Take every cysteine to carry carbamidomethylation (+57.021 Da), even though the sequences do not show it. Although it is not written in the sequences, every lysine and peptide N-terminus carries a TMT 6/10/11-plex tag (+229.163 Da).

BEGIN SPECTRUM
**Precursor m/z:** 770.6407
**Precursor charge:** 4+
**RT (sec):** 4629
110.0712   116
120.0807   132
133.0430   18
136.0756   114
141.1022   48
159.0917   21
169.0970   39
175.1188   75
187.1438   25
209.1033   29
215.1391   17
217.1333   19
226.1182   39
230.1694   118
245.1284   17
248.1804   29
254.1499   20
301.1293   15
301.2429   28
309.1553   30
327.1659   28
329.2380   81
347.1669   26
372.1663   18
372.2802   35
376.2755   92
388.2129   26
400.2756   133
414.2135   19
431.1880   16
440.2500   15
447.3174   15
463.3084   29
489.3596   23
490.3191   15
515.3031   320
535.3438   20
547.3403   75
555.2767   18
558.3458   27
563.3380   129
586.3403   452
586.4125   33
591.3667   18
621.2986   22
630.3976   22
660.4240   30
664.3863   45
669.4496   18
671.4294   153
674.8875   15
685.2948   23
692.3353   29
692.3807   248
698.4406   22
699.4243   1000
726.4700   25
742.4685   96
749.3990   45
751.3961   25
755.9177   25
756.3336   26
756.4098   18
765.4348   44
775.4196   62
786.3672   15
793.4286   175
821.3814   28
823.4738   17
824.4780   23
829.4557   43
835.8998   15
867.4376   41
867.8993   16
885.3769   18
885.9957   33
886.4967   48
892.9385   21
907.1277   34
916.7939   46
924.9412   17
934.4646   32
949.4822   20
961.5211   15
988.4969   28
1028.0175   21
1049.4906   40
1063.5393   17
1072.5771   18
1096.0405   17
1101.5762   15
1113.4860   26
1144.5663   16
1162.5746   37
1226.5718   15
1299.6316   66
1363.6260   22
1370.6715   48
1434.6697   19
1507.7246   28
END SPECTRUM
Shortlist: {"GIYETPAGTILYHAHLDIEAFTM(+15.99)DR": 0.99}
Formula: C136[13C]4H212N33[15N]O42S
Bond coverage: 15 of 24
From protein: Argininosuccinate synthase (Ass1, P16460)
Taxon: Mus musculus
Measured neutral mass: 3078.534 Da
Order not shown by the fragments: G1-I2, P6-A7, G8-L11, D17-I18, F21-D24
Marked peaks: 110.0712: imm. H, 120.0807: imm. F, 136.0756: imm. Y, 175.1188: y1, 226.1182: internal PAG, 230.1694: cleaved tag, 327.1659: internal TPAG, 372.1663: internal YHA, 372.2802: a2, 400.2756: b2, 414.2135: internal LYH, 440.2500: internal PAGTI, 535.3438: a3, 563.3380: b3, 621.2986: y5-CH4SO, 664.3863: a4, 685.2948: y5, 692.3353: y6-CH4SO, 692.3807: b4, 756.3336: y6, 765.4348: a5, 786.3672: y13²⁺, 793.4286: b5, 821.3814: y7-CH4SO, 835.8998: y14-CH4SO²⁺, 867.8993: y14²⁺, 885.3769: y7, 934.4646: y8-CH4SO, 961.5211: b7, 1049.4906: y9-CH4SO, 1101.5762: b9-H2O, 1113.4860: y9, 1162.5746: y10-CH4SO, 1226.5718: y10, 1299.6316: y11-CH4SO, 1363.6260: y11, 1370.6715: y12-CH4SO, 1434.6697: y12, 1507.7246: y13-CH4SO

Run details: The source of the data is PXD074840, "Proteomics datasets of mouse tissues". The sample derives from Mus musculus. Proteins were cut into peptides with trypsin. Spectra were recorded on Orbitrap Exploris 240 using HCD fragmentation.